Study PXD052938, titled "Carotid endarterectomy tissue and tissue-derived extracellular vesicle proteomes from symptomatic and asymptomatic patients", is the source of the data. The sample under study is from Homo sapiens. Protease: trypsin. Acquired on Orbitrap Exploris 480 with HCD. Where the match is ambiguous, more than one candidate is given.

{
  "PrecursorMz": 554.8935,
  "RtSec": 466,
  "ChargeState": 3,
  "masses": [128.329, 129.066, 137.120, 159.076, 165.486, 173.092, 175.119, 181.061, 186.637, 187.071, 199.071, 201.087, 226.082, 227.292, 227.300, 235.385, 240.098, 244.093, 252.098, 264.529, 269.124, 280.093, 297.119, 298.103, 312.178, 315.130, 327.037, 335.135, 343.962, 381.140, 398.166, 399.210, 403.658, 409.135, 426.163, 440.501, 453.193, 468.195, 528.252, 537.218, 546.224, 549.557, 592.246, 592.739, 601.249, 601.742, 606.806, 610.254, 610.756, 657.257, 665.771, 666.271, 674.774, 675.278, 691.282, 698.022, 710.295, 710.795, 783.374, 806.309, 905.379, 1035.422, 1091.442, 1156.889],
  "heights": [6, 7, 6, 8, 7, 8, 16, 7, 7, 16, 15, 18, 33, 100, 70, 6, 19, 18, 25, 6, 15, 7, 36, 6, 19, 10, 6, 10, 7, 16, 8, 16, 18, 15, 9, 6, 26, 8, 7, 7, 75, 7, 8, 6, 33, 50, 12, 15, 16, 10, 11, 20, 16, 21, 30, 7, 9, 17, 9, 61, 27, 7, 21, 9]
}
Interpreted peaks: 159.08 internal GE-CO; 173.09 internal AE-CO; 175.12 y(1); 187.07 internal GE; 201.09 internal AE; 226.08 b(2)-H2O; 244.09 b(2); 297.12 b(3)-H2O; 298.10 b(3)-NH3; 312.18 y(2); 315.13 b(3); 399.21 y(3); 403.66 y(6)²⁺; 426.16 b(4)-H2O; 453.19 y(7)²⁺; 528.25 y(4); 537.22 y(9)-H2O²⁺; 546.22 y(9)²⁺; 601.25 y(10)-H2O²⁺; 601.74 y(10)-NH3²⁺; 610.25 y(10)²⁺; 610.76 y(10)²⁺+i; 665.77 y(11)-H2O²⁺; 674.77 y(11)²⁺; 675.28 y(11)²⁺+i; 691.28 y(5); 710.30 y(12)²⁺; 806.31 y(6); 905.38 y(7); 1091.44 y(9)
Possible identities: {"ENAEQGEVDM[+31.9898]ESHR": "high"}
Mods: dioxidation on M10; Formula: C63H99N21O30S; Theoretical neutral mass: 1661.6587 Da; Protein match: CD99 antigen (CD99, P14209); Neutral mass: 1661.659 Da